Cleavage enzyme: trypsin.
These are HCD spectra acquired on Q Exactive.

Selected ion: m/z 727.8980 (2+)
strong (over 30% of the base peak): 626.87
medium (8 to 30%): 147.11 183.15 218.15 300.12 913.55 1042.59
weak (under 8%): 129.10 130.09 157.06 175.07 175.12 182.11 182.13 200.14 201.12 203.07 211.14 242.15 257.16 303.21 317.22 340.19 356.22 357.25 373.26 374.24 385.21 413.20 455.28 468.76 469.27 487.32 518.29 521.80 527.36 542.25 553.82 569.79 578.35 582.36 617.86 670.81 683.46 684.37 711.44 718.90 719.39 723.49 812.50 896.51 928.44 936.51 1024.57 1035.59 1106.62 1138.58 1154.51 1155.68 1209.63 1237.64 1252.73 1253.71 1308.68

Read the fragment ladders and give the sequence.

Precursor m/z 727.8980, charge 2+, neutral mass 1453.781 Da.

Take water plus a proton (19.018) as the start and read the y series from the C-terminus:
y1 147.11: +128.09 = K
y2 218.15: +71.04 = A
y3 317.22: +99.07 = V
y5 527.36: +210.14 = tentatively L/I + P, order unknown
y6 683.46: +156.10 = R
y7 812.50: +129.04 = E
y8 913.55: +101.05 = T
y9 1042.59: +129.04 = E
y10 1155.68: +113.09 = L/I
y11 1252.73: +97.05 = P
Subtract the last y ion from the whole peptide (MH+): 202.06 = tentatively A + M, or D + S, order unknown

The b ions, taken from the N-terminus, build up from a proton (1.007):
b2 203.07: +202.06 = tentatively A + M, or D + S, order unknown
b3 300.12: +97.05 = P
b4 413.20: +113.08 = L/I
b5 542.25: +129.05 = E
b? 928.44: +386.19 = a gap of unknown composition
b? 1138.58: +210.14 = tentatively L/I + P, order unknown
b? 1237.64: +99.06 = V
b? 1308.68: +71.04 = A
Subtract the last b ion from the whole peptide (MH+, less water): 128.10 = K

Result: <gap 202.06>PLETER<gap 210.14>VAK, incomplete where a mass is shown. L stands for leucine or isoleucine, which have the same mass.

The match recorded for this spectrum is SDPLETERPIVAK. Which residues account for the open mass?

202.06 Da is SD, whose residues add up to 202.059.
210.14 Da is PI, whose residues add up to 210.137.
The peptide's calculated mass is 1453.778 Da.

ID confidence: 0.99
Peak assignments: y1 (147.11) | y2 (218.15) | y3 (317.22) | y5 (527.36) | y6 (683.46) | y7 (812.50) | y8 (913.55) | y9 (1042.59) | y9^2 (521.80) | y10 (1155.68) | y10^2 (578.35) | y11 (1252.73) | y11^2 (626.87) | b2 (203.07) | b3 (300.12) | b4 (413.20) | b5 (542.25) | b8 (928.44) | b10 (1138.58) | b10^2 (569.79) | b11 (1237.64) | b12 (1308.68) | y1-H2O (129.10) | y1-NH3 (130.09) | y2-H2O (200.14) | y2-NH3 (201.12) | y9-H2O (1024.57) | y11-H2O^2 (617.86) | a2 (175.07) | a4 (385.21) | prec-NH3^2 (719.39) | internal PL-CO (183.15) | internal PL (211.14) | internal PLE (340.19)